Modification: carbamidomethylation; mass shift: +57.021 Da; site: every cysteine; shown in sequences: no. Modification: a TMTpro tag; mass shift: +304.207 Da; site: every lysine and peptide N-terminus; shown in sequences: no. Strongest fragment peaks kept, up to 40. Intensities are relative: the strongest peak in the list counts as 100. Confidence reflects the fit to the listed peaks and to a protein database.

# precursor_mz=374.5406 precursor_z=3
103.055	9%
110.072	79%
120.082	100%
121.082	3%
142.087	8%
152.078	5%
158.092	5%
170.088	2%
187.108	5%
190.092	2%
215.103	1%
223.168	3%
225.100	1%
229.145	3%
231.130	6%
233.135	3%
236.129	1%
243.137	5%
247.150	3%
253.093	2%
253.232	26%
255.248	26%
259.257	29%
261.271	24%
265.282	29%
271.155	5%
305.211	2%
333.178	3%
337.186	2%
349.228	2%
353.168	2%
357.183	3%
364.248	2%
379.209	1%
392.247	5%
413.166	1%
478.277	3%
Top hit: SHDVGFR
P(correct): 80%
Next best: none
Observed mass: 1120.600 Da
Annotation: immonium F (120.08) | immonium H (110.07) | y4-NH3²⁺ (231.13) | int. DV-CO (187.11) | y1-NH3 (158.09) | b1 (392.25) | y4 (478.28) | int. HD (253.09) | a1 (364.25) | int. HD-CO (225.10) | y3 (379.21) | int. DV (215.10)

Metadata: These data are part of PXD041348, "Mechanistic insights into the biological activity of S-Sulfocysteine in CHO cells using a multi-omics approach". Organism: Cricetulus griseus. The digesting enzyme was trypsin. Which instrument? timsTOF Pro.